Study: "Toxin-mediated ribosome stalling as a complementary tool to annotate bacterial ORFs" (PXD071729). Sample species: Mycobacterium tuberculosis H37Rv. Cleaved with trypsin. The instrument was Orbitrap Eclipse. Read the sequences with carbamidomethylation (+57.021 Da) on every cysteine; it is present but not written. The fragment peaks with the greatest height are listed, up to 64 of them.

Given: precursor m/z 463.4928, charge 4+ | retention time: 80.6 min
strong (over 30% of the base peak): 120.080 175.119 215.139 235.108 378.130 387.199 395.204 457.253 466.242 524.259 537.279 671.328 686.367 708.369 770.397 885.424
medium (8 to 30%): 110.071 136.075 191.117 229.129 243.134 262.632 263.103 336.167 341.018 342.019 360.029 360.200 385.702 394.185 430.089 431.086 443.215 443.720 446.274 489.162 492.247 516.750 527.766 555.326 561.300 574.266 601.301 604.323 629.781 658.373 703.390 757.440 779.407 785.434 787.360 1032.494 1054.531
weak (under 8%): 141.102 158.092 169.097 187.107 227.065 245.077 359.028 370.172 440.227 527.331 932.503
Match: TWHPHQVPAFLAAGYR
ID confidence: 99%
Modified residues: none
Elemental formula: C88H123N25O20
Theoretical neutral mass: 1849.9376 Da
Precursor mass error: +2.4 ppm
Protein match: Putative non-heme bromoperoxidase BpoC (bpoC, P9WNH1)
Species: Mycobacterium tuberculosis
Precursor neutral mass: 1849.942 Da
Residues whose order the peaks leave open: T1-Q6, G14-Y15
Marked peaks: 110.071 immonium H; 120.080 immonium F; 136.075 immonium Y; 158.092 y1-NH3; 175.119 y1; 394.185 b6 2+; 395.204 y3; 443.720 b7 2+; 466.242 y4; 492.247 b8 2+; 527.766 b9 2+; 537.279 y5; 601.301 b10 2+; 787.360 b6; 1054.531 b9
Looks chimeric with: RGELVMVFPGGAR [z=3] - 360.200 y4; 457.253 y5; 555.326 b5; 604.323 y6; 686.367 b6; 703.390 y7; 785.434 b7; 932.503 b8